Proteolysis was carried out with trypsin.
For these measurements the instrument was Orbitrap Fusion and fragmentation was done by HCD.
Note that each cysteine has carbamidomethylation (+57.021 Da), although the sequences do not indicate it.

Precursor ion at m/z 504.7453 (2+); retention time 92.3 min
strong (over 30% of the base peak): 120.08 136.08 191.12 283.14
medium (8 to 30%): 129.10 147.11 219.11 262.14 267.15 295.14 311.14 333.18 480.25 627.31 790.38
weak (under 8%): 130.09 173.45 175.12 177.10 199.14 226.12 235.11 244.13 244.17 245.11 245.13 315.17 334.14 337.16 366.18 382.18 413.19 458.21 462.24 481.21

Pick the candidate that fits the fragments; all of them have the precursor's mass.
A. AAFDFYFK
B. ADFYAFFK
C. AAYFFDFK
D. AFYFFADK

Candidate D. Matched b and y ion counts: 1 for A, 2 for B, 1 for C and 8 for D.

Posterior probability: 0.99
Matched peaks: 120.08 [F immonium]; 191.12 [a(2)]; 136.08 [Y immonium]; 283.14 [internal FY-28]; 311.14 [internal FY]; 333.18 [y(3)]; 262.14 [y(2)]; 480.25 [y(4)]; 627.31 [y(5)]; 219.11 [b(2)]; 147.11 [y(1)]; 129.10 [y(1)-18]; 790.38 [y(6)]; 267.15 [internal FF-28]; 295.14 [internal FF]; 458.21 [internal FYF]; 334.14 [internal FAD]; 130.09 [y(1)-17]; 244.13 [y(2)-18]; 366.18 [internal FFA]; 481.21 [internal FFAD]; 245.11 [y(2)-17]; 315.17 [y(3)-18]; 382.18 [b(3)]; 462.24 [y(4)-18]